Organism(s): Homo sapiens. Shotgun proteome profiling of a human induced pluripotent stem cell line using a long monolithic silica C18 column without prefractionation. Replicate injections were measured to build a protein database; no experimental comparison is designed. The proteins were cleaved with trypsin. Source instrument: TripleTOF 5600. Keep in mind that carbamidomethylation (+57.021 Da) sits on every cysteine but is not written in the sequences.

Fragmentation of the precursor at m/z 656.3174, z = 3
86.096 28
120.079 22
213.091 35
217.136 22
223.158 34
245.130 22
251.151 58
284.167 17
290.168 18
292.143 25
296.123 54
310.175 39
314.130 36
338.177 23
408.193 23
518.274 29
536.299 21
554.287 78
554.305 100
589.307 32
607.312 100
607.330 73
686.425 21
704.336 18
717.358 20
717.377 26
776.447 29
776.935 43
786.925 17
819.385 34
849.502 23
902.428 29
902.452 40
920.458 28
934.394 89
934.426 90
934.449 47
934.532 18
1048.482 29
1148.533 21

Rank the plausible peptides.
HISPTAPDTLGCYPFYK (confidence 99%)

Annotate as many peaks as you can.
607.312 b6; 554.305 y4; 934.426 y7; 251.151 b2; 310.175 y2; 819.385 b8; 223.158 a2; 589.307 b6-H2O; 902.428 b9-H2O; 518.274 b5-H2O; 86.096 imm(L/I); 920.458 b9; 408.193 int(YPF); 338.177 b3; 120.079 imm(F); 1148.533 y9; 717.358 y5

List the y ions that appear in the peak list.
y2, y4, y5, y7 and y9.